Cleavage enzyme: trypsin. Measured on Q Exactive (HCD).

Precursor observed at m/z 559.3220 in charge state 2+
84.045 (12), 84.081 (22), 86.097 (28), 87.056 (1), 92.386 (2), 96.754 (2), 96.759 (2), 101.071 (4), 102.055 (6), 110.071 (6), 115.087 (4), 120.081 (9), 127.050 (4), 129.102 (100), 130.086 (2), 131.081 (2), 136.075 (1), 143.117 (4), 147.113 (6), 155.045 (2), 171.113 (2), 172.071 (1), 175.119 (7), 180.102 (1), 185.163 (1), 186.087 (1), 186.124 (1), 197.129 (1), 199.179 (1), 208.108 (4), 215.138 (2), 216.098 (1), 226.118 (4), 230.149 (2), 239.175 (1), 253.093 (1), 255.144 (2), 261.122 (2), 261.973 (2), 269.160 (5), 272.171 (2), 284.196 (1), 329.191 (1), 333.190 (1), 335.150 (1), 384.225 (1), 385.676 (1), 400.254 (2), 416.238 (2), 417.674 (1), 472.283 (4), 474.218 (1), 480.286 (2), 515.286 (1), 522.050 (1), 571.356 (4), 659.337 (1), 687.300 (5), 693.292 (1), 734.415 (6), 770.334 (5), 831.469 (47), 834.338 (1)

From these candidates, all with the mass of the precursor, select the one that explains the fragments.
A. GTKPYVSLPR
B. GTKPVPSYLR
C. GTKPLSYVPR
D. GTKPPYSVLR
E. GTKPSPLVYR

Choose A, GTKPYVSLPR. Per candidate, the matched b and y ions number 9 for A, 6 for B, 7 for C, 6 for D and 6 for E.

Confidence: 99%
Annotated peaks: 84.081 (imm K-NH3); 86.097 (imm L/I); 131.081 (a2); 136.075 (imm Y); 175.119 (y1); 255.144 (y2-NH3); 269.160 (b3-H2O); 272.171 (y2); 384.225 (b4); 416.238 (y7 2+); 472.283 (y4); 480.286 (y8 2+); 571.356 (y5); 734.415 (y6); 831.469 (y7)